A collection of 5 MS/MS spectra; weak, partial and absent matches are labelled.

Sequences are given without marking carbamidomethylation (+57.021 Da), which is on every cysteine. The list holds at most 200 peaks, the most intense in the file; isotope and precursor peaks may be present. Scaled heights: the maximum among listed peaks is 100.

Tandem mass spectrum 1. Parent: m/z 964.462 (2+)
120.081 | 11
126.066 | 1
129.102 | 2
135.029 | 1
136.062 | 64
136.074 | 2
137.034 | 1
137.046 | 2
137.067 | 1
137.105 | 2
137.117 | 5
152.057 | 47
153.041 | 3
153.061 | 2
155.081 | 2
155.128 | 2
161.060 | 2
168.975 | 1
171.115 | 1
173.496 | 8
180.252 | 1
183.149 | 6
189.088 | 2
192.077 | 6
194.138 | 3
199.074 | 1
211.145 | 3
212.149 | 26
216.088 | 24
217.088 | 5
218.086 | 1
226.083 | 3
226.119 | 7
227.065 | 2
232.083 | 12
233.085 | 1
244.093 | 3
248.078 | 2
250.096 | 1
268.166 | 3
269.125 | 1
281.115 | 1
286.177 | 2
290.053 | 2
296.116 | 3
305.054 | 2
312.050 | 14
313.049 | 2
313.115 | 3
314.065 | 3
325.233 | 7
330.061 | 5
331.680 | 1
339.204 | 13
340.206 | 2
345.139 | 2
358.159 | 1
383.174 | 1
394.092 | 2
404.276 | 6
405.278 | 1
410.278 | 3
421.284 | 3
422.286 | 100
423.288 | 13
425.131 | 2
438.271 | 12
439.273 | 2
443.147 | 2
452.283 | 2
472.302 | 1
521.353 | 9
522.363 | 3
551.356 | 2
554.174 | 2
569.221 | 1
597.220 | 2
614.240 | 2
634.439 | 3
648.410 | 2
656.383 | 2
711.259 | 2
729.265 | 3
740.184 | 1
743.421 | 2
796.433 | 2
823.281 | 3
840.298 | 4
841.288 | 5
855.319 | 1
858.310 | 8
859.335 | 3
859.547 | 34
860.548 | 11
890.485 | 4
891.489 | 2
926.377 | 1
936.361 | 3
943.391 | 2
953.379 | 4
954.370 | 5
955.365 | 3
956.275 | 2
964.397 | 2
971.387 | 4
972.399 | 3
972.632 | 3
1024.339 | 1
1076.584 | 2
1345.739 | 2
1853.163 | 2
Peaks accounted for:
  137.117 y1-H2O
  155.081 b2-H2O
  155.128 y1
  194.138 y2-H2O
  212.149 y2
  268.166 int PIG
  269.125 b3-H2O
  325.233 y3
  339.204 int IPQ
  340.206 int IPQ M+1
  345.139 int TNE
  358.159 int DEI
  404.276 y4-H2O
  405.278 y4-H2O M+1
  422.286 y4
  423.288 y4 M+1
  438.271 int PQLV
  439.273 int PQLV M+1
  452.283 int IPQL
  521.353 y5
  522.363 y5 M+1
  614.240 b6-H3PO4
  634.439 y6
  648.410 int PQLVPI
  729.265 b7-H3PO4
  858.310 b8-H3PO4
  859.547 y8
  860.548 y8 M+1
  956.275 b8
  971.387 b9-H3PO4
  972.399 b9-H3PO4 M+1
  972.632 y9
  1345.739 y12
Matches:
- ATNES[Phospho]EDEIPQLVPIGK[Label:13C(6)15N(2)] (highly likely)
- AT[Phospho]NESEDEIPQLVPIGK[Label:13C(6)15N(2)] (less likely)
Same sequence; the site is what is uncertain.
Share of listed intensity explained: 46%

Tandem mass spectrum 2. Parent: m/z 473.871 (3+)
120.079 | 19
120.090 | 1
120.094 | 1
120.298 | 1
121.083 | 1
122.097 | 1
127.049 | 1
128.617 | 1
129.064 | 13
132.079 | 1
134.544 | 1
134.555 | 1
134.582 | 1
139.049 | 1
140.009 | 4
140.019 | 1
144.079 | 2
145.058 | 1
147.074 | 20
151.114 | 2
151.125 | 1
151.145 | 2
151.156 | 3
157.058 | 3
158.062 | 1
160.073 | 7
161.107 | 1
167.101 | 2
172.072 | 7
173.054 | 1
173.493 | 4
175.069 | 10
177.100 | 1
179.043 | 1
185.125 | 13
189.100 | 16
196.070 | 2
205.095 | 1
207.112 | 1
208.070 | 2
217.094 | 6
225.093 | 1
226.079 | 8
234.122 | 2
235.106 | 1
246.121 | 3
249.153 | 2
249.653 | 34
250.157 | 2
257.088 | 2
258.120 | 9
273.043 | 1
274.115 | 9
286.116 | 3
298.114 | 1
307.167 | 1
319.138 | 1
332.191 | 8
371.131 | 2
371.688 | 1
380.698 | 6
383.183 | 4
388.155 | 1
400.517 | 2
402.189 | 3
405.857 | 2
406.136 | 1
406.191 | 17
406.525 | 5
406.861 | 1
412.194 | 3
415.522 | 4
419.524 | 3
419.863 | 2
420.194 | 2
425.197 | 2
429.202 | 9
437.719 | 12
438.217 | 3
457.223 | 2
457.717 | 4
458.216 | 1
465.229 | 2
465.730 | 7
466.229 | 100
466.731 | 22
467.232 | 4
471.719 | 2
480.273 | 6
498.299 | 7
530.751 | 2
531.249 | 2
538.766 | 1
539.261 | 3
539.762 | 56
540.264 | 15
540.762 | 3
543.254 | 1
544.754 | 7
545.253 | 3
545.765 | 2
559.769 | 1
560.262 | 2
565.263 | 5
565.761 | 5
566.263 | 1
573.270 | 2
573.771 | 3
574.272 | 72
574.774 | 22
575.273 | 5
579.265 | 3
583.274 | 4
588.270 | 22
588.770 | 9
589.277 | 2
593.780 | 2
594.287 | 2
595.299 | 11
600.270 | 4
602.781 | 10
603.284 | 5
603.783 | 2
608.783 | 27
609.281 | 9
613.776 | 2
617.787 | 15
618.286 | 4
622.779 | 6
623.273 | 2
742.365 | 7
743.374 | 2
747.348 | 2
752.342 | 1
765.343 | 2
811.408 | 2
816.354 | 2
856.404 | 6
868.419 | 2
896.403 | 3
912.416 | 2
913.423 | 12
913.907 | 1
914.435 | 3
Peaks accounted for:
  120.079 imm. F
  147.074 a2
  157.058 b2-H2O
  158.062 b2-H2O M+1
  172.072 int GN
  175.069 b2
  177.100 int FG-CO
  185.125 y1
  205.095 int FG
  249.653 y3^2
  250.157 y3^2 M+1
  307.167 y4^2
  319.138 int FGN
  332.191 y2
  380.698 y5^2
  429.202 y6-NH3^2
  437.719 y6^2
  438.217 y6^2 M+1
  457.223 y7-H2O^2
  457.717 y7-NH3^2
  458.216 y7-NH3^2 M+1
  466.229 y7^2
  466.731 y7^2 M+1
  467.232 y7^2 M+2
  498.299 y3
  539.762 y8^2
  540.264 y8^2 M+1
  540.762 y8^2 M+2
  543.254 int NFDR[Label:13C(6)15N(4)]
  574.272 y9-H3PO4^2
  574.774 y9-H3PO4^2 M+1
  575.273 y9-H3PO4^2 M+2
  617.787 y10-H3PO4^2
  618.286 y10-H3PO4^2 M+1
Matches:
- SSS[Phospho]FGNFDR[Label:13C(6)15N(4)]FR[Label:13C(6)15N(4)] (highly likely)
Share of listed intensity explained: 54%

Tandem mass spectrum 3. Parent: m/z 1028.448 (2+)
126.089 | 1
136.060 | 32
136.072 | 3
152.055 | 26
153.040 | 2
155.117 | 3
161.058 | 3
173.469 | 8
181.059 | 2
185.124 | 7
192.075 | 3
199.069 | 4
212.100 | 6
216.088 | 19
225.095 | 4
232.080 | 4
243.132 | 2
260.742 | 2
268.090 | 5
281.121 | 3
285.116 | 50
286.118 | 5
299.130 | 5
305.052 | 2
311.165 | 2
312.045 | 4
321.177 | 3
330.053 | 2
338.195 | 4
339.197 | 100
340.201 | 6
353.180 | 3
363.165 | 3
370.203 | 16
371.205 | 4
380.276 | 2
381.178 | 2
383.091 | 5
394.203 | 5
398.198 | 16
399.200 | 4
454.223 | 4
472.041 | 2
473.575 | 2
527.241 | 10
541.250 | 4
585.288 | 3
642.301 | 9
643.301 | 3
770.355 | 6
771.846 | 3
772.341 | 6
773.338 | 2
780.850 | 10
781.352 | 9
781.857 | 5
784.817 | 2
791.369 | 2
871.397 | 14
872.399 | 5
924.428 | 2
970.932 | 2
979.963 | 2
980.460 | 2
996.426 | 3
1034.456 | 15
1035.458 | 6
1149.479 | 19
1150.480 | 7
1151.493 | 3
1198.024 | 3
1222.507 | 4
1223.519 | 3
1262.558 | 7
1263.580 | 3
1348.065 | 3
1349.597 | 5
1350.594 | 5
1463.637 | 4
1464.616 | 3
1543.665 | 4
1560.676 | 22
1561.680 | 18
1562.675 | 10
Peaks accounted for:
  136.072 imm. Y
  185.124 y1
  199.069 b2-NH3
  212.100 int PN
  281.121 int PNS-H2O
  285.116 b3-H3PO4
  286.118 b3-H3PO4 M+1
  299.130 int PNS
  339.197 y3
  340.201 y3 M+1
  383.091 b3
  398.198 b4-H3PO4
  399.200 b4-H3PO4 M+1
  454.223 y4
  527.241 int PNSLD
  541.250 y5
  642.301 y6
  643.301 y6 M+1
  770.355 y7
  771.846 y14-H2O^2
  772.341 y14-NH3^2
  780.850 y14^2
  781.352 y14^2 M+1
  781.857 y14^2 M+2
  871.397 y8
  872.399 y8 M+1
  924.428 b9-H3PO4
  1034.456 y9
  1035.458 y9 M+1
  1149.479 y10
  1150.480 y10 M+1
  1151.493 y10 M+2
  1262.558 y11
  1263.580 y11 M+1
  1349.597 y12
  1350.594 y12 M+1
  1463.637 y13
  1464.616 y13 M+1
  1543.665 y14-NH3
  1560.676 y14
  1561.680 y14 M+1
  1562.675 y14 M+2
Matches:
- SQS[Phospho]LPNSLDYTQTSDPGR[Label:13C(6)15N(4)] (highly likely)
Share of listed intensity explained: 68%

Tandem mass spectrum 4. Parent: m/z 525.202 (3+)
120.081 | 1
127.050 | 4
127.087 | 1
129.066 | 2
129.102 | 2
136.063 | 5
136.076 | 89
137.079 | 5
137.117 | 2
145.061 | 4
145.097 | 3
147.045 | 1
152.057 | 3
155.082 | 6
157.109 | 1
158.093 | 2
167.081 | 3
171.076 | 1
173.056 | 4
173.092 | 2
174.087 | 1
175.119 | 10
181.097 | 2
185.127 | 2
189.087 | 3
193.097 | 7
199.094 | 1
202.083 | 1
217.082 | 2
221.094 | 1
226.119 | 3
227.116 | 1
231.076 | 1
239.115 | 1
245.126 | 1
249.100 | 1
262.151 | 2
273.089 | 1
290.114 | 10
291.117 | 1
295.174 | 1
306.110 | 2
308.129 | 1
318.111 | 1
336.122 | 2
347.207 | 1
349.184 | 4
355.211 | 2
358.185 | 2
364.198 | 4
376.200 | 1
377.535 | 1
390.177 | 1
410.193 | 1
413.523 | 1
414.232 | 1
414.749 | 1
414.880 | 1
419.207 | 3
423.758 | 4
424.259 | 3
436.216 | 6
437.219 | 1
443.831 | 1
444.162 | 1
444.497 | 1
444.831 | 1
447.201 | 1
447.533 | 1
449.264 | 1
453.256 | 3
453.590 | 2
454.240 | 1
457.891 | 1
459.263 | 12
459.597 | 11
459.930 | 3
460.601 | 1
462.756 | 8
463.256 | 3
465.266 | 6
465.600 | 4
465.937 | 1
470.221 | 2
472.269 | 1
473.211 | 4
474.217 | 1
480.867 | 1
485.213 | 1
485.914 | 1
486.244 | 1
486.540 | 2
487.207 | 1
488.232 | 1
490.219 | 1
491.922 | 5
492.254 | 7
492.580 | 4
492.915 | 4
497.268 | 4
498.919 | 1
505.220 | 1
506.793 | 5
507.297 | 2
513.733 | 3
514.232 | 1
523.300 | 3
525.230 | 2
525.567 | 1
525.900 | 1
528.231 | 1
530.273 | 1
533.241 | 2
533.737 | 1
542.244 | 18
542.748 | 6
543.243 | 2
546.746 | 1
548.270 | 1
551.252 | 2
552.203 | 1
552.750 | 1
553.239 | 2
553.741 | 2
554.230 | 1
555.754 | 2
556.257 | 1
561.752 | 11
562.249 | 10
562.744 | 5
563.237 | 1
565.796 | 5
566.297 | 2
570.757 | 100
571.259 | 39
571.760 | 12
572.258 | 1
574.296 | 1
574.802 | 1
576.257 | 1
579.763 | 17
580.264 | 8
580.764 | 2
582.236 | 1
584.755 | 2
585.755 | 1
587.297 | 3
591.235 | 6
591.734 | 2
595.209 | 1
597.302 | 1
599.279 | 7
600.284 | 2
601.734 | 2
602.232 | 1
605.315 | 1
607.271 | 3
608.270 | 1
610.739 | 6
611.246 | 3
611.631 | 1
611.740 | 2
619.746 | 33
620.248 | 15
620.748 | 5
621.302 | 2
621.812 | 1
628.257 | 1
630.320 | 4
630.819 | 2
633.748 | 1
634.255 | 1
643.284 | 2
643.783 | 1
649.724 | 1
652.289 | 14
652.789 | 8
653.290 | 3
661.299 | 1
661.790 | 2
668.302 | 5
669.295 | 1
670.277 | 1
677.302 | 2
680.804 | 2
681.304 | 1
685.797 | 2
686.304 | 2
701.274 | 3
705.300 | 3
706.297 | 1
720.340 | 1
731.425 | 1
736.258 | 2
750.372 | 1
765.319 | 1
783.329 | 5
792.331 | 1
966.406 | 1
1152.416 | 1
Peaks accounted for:
  136.076 imm. Y
  137.079 imm. Y M+1
  145.061 a2
  157.109 y1-H2O
  158.093 y1-NH3
  173.056 b2
  175.119 y1
  193.097 int GY-CO
  202.083 int GGS
  221.094 int GY
  245.126 y2-NH3
  262.151 y2
  308.129 a3
  318.111 b3-H2O
  336.122 b3
  349.184 y3
  358.185 int GGSR
  436.216 y4
  437.219 y4 M+1
  470.221 y8-H3PO4^2
  513.733 y9-H3PO4^2
  514.232 y9-H3PO4^2 M+1
  542.244 y10-H3PO4^2
  542.748 y10-H3PO4^2 M+1
  543.243 y10-H3PO4^2 M+2
  570.757 y11-H3PO4^2
  571.259 y11-H3PO4^2 M+1
  571.760 y11-H3PO4^2 M+2
  572.258 y11-H3PO4^2 M+3
  591.235 y10^2
  591.734 y10^2 M+1
  599.279 y5
  600.284 y5 M+1
  610.739 y11-H2O^2
  611.246 y11-H2O^2 M+1
  611.740 y11-H2O^2 M+2
  619.746 y11^2
  620.248 y11^2 M+1
  620.748 y11^2 M+2
  652.289 y12-H3PO4^2
  652.789 y12-H3PO4^2 M+1
  653.290 y12-H3PO4^2 M+2
  668.302 y6-H3PO4
  669.295 y6-H3PO4 M+1
  680.804 y13-H3PO4^2
  681.304 y13-H3PO4^2 M+1
  701.274 y12^2
  783.329 y7-H3PO4
Matches:
- DGYGGSRDS[Phospho]YSSSR (highly likely)
Share of listed intensity explained: 56%

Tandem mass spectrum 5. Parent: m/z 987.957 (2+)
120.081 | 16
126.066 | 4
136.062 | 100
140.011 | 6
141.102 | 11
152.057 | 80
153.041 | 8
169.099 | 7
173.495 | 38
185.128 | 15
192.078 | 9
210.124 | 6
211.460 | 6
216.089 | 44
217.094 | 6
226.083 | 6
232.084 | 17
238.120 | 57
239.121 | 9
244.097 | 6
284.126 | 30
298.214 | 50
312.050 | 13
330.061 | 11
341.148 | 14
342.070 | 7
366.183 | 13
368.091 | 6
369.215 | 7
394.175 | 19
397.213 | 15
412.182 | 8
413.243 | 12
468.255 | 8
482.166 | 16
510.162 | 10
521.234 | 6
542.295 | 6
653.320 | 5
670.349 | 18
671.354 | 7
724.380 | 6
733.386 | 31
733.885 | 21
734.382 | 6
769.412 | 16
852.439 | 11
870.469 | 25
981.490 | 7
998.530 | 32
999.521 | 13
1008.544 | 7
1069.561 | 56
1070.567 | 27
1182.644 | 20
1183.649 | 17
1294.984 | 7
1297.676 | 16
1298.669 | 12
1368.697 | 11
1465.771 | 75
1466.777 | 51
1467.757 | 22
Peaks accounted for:
  141.102 int PA-CO
  169.099 int PA
  185.128 y1
  244.097 b3-H3PO4
  284.126 int PAD
  298.214 y2
  341.148 b4-H3PO4
  342.070 b3
  397.213 int PADI
  412.182 b5-H3PO4
  413.243 y3
  468.255 int PADIA
  482.166 a5
  510.162 b5
  542.295 y4
  653.320 y5-NH3
  670.349 y5
  671.354 y5 M+1
  724.380 y13-H2O^2
  733.386 y13^2
  733.885 y13^2 M+1
  734.382 y13^2 M+2
  769.412 y6
  852.439 y7-H2O
  870.469 y7
  981.490 y8-NH3
  998.530 y8
  999.521 y8 M+1
  1069.561 y9
  1070.567 y9 M+1
  1182.644 y10
  1183.649 y10 M+1
  1297.676 y11
  1298.669 y11 M+1
  1368.697 y12
  1465.771 y13
  1466.777 y13 M+1
  1467.757 y13 M+2
Matches:
- SSS[Phospho]PAPADIAQTVQEDLR[Label:13C(6)15N(4)] (more likely than not)
- SS[Phospho]SPAPADIAQTVQEDLR[Label:13C(6)15N(4)] (less likely)
- S[Phospho]SSPAPADIAQTVQEDLR[Label:13C(6)15N(4)] (less likely)
Same sequence; the site is what is uncertain.

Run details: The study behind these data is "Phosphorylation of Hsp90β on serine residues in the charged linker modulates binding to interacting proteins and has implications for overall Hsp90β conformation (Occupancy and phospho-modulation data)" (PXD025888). Species of origin: Homo sapiens. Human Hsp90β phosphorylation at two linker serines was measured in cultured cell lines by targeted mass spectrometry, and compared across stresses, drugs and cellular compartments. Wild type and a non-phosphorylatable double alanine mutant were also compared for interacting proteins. The experiment used Orbitrap Fusion as its mass spectrometer.